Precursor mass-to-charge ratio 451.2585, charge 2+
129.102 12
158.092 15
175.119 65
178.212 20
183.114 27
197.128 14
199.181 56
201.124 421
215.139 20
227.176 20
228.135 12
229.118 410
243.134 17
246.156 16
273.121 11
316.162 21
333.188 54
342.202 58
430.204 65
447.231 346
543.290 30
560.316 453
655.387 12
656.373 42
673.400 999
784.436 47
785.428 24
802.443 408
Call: VELLNSAR - 99%
Modified residues: none
Chemical formula: C38H68N12O13
Matched intensity: 96%
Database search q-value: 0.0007
Protein match: Protein claret segregational-like (LOC113506225, A0A7E5WVL1)
Location: 329-336
Order taken from the database: none
Matched peaks:
129.102 12 ?
158.092 15 y1-17
175.119 65 y1
178.212 20 ?
183.114 27 ?
197.128 14 ?
199.181 56 internal-LL-28
201.124 421 a2
215.139 20 internal-EL-28
227.176 20 internal-LL
228.135 12 internal-LN
229.118 410 b2
243.134 17 internal-EL
246.156 16 y2
273.121 11 internal-NSA
316.162 21 y3-17
333.188 54 y3
342.202 58 b3
430.204 65 y4-17
447.231 346 y4
543.290 30 y5-17
560.316 453 y5
655.387 12 y6-18
656.373 42 ?
673.400 999 y6
784.436 47 y7-18
785.428 24 ?
802.443 408 y7

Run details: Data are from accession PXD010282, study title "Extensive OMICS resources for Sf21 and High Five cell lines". Organisms in this study: Spodoptera frugiperda and Trichoplusia ni. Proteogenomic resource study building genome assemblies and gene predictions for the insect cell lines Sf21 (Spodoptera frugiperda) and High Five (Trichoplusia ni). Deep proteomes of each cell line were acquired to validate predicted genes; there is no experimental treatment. Experimental condition: strain: High Five; material: cells; extract: tryptic peptides, high pH reversed-phase prefractionated; method: MaxQuant Andromeda peak list, HCD FTMS. Cleavage enzyme: trypsin. Fragment peaks have been charge-reduced to 1+ wherever their charge could be determined.